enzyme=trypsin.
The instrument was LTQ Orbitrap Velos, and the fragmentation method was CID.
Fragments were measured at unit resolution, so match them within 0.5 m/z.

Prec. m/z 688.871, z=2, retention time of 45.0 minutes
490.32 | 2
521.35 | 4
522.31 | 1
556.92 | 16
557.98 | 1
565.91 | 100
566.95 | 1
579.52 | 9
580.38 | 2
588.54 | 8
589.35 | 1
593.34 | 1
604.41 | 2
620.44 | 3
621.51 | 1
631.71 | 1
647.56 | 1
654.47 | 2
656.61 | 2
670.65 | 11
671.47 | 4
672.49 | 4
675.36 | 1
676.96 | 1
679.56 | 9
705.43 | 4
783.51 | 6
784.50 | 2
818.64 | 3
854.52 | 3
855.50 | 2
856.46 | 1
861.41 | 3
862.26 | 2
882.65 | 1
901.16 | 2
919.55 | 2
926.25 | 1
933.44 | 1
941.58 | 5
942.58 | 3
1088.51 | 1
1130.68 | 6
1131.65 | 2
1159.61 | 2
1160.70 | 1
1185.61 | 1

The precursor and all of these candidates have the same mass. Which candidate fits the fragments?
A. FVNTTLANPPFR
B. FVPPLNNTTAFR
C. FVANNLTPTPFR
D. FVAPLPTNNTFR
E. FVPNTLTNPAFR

Candidate E. b and y ions that find a matching peak: 3 for A, 2 for B, 2 for C, 2 for D and 8 for E.

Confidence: firm, 99%
Interpreted peaks:
565.91	y10^2
556.92	y10-H2O^2
1130.68	y10
705.43	y6
672.49	b6
818.64	y7
490.32	y4
604.41	y5
1131.65	y10 iso1